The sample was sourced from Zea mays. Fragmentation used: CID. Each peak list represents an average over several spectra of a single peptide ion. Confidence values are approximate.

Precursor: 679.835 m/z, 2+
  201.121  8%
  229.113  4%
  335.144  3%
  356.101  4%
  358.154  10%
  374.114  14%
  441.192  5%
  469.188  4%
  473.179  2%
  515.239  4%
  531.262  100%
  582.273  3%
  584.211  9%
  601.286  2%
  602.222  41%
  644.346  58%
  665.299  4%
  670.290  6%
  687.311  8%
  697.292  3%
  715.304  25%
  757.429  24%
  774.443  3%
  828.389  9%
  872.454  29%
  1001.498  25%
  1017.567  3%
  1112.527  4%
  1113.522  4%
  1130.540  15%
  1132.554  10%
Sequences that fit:
1. DIEEDIIPVC(+57.02)R (confidence 99%)
PTMs: carbamidomethylation on C10
Elemental formula: C57H95N15O21S
Calculated mass: 1357.6548 Da
Explained intensity: 90%
Cleavages seen: 7 of 10
Residues whose order the peaks leave open: D1-I2, P8-V9, C10-R11
Fragment ions: 335.144 = y2, 531.262 = y4, 644.346 = y5, 757.429 = y6, 872.454 = y7, 1001.498 = y8, 1130.540 = y9, 229.113 = b2, 358.154 = b3, 602.222 = b5, 715.304 = b6, 828.389 = b7, 1112.527 = y9-H2O, 1113.522 = y9-NH3, 469.188 = b4-H2O, 584.211 = b5-H2O, 697.292 = b6-H2O, 201.121 = a2, 687.311 = a6, 356.101 = int(EED-H2O), 374.114 = int(EED)